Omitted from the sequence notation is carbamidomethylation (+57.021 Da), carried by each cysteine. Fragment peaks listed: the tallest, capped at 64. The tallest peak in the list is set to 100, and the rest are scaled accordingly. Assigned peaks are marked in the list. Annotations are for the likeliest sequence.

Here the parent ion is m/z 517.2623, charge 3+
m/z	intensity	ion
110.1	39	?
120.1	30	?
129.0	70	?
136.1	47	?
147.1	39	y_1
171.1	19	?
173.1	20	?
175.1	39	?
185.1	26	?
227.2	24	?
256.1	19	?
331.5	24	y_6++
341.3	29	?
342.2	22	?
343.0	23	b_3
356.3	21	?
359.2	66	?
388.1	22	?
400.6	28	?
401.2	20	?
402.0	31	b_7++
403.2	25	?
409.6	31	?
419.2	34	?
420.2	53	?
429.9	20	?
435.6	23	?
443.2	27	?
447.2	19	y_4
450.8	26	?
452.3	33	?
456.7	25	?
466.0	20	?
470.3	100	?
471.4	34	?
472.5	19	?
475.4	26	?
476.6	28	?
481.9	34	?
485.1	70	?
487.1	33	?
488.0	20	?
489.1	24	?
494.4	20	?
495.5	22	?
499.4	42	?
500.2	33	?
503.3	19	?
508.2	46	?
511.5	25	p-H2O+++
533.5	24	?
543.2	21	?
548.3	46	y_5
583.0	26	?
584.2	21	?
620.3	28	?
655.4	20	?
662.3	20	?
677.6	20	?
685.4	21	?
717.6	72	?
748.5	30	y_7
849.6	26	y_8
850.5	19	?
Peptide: INDKETTSLTDNAK
Est. probability: 99%
Calculated mass: 1548.7631 Da
Error: +1.3 ppm
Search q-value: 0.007
From protein: 60S ribosomal protein L7-B, putative (TGME49_250730, A0A125YXK1)
Measured neutral mass: 1548.765 Da
Stretches of unproven order: I1-D3, K4-T6, D11-A13

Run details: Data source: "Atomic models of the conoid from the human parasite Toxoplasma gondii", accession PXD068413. Sample organism: Toxoplasma gondii. Proteins were digested with trypsin. Spectrometer: Orbitrap Eclipse. Fragment m/z values are accurate only to about 0.5.